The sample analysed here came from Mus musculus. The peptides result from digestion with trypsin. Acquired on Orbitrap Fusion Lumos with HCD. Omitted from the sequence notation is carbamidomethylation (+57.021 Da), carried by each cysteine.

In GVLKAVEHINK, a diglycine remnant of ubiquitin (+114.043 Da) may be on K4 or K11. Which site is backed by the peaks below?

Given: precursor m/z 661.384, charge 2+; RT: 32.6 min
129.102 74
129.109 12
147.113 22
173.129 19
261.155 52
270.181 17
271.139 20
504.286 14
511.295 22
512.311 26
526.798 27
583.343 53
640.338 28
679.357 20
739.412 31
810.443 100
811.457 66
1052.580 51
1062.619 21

Ion evidence (y6+ at 739.412, y7+ at 810.443 and b7+ at 811.457) fits K4, not K11. Answer: K4 (GVLK[+114.0429]AVEHINK).

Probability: 99%
Labelled peaks: y1+ 147.113, y2+ 261.155, y4+ 511.295, y5+ 640.338, y6+ 739.412, y7+ 810.443, y8+ 1052.580, y8++ 526.798, y9++ 583.343, b3+ 270.181, b4+ 512.311, b7+ 811.457, a2+ 129.102